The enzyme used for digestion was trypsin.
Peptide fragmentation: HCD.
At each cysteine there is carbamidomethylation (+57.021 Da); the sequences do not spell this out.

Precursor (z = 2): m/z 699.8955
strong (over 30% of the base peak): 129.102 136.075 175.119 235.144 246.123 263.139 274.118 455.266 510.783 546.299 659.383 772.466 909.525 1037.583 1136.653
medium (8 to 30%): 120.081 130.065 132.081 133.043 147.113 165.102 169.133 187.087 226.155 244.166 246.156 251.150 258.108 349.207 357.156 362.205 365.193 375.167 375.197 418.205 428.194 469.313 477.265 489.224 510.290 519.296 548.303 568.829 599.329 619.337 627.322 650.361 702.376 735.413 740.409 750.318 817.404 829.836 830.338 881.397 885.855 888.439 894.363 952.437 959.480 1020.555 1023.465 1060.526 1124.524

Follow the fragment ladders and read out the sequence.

The 2+ precursor ion, m/z 699.8955, has neutral mass 1397.776 Da.

The y ions, taken from the C-terminus, build up from water plus a proton (19.018):
y1 175.119: +156.101 = R
y3 418.205: +243.086 = a gap that fits D + Q, or E + N, or G + W (order open)
y4 546.299: +128.094 = K
y5 659.383: +113.084 = L/I
y6 772.466: +113.083 = L/I
y7 909.525: +137.059 = H
y8 1037.583: +128.058 = Q
y9 1136.653: +99.070 = V
Spacing between the final y ion and MH+: 262.13 = a gap that fits V + Y (order open)

b-ion series, N-terminus onward, starting at 1.007 (a proton):
b2 263.139: +262.132 = a gap that fits V + Y (order open)
b3 362.205: +99.066 = V
b5 627.322: +265.117 = a gap that fits H + Q (order open)
b6 740.409: +113.087 = L/I

That gives [262.132]VQHLLK[243.086]R; these steps do not settle the rest. I and L are not distinguished.

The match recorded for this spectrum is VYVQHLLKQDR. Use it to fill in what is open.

262.132 = VY (calculated 262.132)
243.086 = QD (calculated 243.086)
Whole peptide: calculated 1397.778 Da, measured 1397.776.

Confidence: almost certain, 99%
Matched peaks:
y7 909.53
b2 263.14
a2 235.14
y6 772.47
y5 659.38
y1 175.12
y8 1037.58
y7 2+ 455.27
y4 546.30
imm. Y 136.08
y9 1136.65
y8-NH3 2+ 510.78
y10 2+ 650.36
y9 2+ 568.83
y8-H2O 2+ 510.29
y8-NH3 1020.56
y3 418.21
b5 627.32
int. VQH 365.19
b3 362.21
y8 2+ 519.30
int. HL 251.15
a5 599.33
b6 740.41